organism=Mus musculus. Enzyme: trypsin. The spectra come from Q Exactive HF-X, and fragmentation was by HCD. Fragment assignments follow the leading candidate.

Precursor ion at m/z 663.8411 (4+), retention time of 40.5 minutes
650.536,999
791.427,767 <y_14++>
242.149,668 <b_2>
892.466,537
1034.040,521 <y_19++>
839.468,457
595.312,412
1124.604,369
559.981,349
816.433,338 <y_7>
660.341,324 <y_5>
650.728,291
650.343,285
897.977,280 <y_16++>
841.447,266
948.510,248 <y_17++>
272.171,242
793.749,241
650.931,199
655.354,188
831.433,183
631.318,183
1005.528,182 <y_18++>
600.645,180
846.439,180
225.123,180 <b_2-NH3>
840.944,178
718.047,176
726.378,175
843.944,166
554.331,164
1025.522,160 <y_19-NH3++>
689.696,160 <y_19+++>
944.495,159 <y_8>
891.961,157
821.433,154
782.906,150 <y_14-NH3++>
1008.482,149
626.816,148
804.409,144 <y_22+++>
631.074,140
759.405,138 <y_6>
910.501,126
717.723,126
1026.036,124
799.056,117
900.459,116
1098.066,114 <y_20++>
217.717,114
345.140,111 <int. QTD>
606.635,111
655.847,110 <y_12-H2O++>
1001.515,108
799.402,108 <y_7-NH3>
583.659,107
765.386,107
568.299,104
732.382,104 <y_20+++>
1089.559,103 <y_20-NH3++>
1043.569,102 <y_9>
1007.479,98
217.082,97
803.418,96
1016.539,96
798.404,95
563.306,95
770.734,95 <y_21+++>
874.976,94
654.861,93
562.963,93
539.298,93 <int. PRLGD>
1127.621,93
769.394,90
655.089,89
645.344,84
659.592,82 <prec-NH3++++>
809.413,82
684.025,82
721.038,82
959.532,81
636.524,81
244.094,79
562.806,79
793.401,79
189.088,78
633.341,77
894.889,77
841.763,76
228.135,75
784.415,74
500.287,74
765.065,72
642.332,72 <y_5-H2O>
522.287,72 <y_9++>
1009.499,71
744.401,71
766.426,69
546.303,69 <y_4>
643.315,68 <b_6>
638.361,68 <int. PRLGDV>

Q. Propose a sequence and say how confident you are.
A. IQTDQGNTNVPRLGDVQGVNNKER - 99%

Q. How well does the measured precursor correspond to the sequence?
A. Error -0.9 ppm vs. calculated m/z 663.8417.

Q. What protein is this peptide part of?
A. Putative gag-pol protein (gag-pol, A0A346I7J8), residues 1027 to 1050 (shared; other genes: 2).

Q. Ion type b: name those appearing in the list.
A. b2 and b6.

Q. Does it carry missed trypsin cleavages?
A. Missed cleavage count: 2; located after R12 and K22.